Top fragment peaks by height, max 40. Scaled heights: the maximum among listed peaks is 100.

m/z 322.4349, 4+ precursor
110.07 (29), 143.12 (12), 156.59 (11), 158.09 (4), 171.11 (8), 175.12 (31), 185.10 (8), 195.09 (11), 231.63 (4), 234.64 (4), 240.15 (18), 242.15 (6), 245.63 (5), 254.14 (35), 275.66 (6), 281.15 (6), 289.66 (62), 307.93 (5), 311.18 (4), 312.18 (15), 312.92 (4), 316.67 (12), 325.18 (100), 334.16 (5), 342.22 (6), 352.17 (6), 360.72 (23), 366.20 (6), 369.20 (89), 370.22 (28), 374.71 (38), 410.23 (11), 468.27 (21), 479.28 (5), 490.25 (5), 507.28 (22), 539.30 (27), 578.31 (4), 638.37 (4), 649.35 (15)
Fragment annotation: y1 (175.12), y2 (312.18), y2^2 (156.59), y3 (369.20), y3^2 (185.10), y4 (468.27), y4^2 (234.64), y5 (539.30), y6 (638.37), b3 (370.22), b4 (507.28), b4^2 (254.14), b5 (578.31), b5^2 (289.66), b6 (649.35), b6^2 (325.18), b7^2 (374.71), b8^2 (410.23), y1-17 (158.09), y3-17 (352.17), b4-17 (490.25), b4-17^2 (245.63), b5-17^2 (281.15), b6-17^2 (316.67), b7-17^2 (366.20), a3 (342.22), a4 (479.28), internal AV-28 (143.12), internal AV (171.11), internal GH (195.09), internal AAV (242.15), imm(H) (110.07)
Best match: RVNHAAVAVGHR
P(correct): 0.99
Runners-up: nothing close
Chemical formula: C54H91N23O14
Theoretical neutral mass: 1285.7116 Da
Matched intensity: 90%
Source protein: Kelch domain-containing protein 3 (KLHDC3, Q9BQ90)
Taxon: Homo sapiens
Order not shown by the fragments: R1-N3

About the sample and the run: The sample was taken from Homo sapiens. Protease: trypsin. Spectra were acquired by HCD fragmentation.